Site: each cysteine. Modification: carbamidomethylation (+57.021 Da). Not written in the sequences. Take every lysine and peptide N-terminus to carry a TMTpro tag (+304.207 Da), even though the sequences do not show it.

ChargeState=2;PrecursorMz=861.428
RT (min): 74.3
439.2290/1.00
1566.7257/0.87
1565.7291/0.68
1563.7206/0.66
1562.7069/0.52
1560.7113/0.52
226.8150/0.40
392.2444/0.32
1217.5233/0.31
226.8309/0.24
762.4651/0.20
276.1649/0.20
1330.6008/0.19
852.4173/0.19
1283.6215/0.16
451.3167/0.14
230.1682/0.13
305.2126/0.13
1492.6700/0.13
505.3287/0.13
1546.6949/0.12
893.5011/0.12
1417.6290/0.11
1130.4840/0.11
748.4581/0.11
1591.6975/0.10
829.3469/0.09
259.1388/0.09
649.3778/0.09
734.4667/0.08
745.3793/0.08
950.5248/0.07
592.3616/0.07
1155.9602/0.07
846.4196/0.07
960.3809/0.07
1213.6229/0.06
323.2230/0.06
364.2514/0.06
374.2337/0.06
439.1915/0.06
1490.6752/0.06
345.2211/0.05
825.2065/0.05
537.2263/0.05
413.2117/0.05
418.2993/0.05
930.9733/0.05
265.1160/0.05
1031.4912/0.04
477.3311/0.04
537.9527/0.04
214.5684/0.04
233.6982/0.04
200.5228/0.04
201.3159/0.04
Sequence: SISGLMGSMDYTR
Confidence in the match: almost certain, 99%
Close rivals: none found
Formula: C66[13C]7H121N17[15N]2O24S2
Backbone bonds with an ion: 9 of 12
Fragment assignments: 276.1649 y2, 439.2290 y3, 829.3469 y7, 960.3809 y8, 1130.4840 y10, 1217.5233 y11, 1330.6008 y12, 392.2444 b1, 505.3287 b2, 592.3616 b3, 649.3778 b4, 762.4651 b5, 893.5011 b6, 950.5248 b7, 1283.6215 b10, 259.1388 y2-NH3, 537.2263 y4-NH3, 364.2514 a1, 477.3311 a2, 734.4667 a5, 852.4173 parent-H2O²⁺, 305.2126 cleaved tag

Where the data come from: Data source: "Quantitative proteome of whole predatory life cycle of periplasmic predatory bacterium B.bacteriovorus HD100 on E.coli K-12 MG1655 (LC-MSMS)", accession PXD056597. Species sampled: Bdellovibrio bacteriovorus HD100. Sample conditions: strain: HD100 and K-12 MG1655; material: cell pellet; genotype: wild type; medium: Ca/HEPES buffer. The protease used was trypsin. The experiment used Orbitrap Fusion Lumos as its mass spectrometer.